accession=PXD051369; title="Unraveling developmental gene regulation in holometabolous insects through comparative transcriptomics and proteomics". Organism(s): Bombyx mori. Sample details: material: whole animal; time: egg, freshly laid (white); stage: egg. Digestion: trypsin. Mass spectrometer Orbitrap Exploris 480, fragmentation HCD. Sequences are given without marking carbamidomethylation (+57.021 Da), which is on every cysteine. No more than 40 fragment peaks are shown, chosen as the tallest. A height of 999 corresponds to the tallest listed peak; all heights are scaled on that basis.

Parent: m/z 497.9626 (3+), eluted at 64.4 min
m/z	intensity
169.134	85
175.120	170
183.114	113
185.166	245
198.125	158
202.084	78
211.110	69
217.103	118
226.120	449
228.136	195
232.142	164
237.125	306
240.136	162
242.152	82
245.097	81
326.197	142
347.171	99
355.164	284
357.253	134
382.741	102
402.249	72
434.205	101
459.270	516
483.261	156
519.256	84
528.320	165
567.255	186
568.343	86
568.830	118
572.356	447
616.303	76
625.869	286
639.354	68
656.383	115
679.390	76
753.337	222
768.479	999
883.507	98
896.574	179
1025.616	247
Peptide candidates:
#1 AGIPQEKPVLGINR	very strong
Modified residues: none
Monoisotopic mass: 1490.8569 Da
Precursor error: +6.1 ppm
Matched intensity: 58%
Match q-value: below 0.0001
Measured neutral mass: 1490.866 Da
Order not fixed by the main ion series: A1-I3, P4-Q5, P8-V9, I12-N13
Interpreted peaks: y7 = 768.479, y4 = 459.270, internal PQ = 226.120, y5 = 572.356, y11 2+ = 625.869, internal PQE = 355.164, y9 = 1025.616, internal IN = 228.136, y8 = 896.574, y1 = 175.120, internal PQ-CO = 198.125, internal PQEK = 483.261, y10-NH3 2+ = 568.830, b3 = 242.152, y3 = 402.249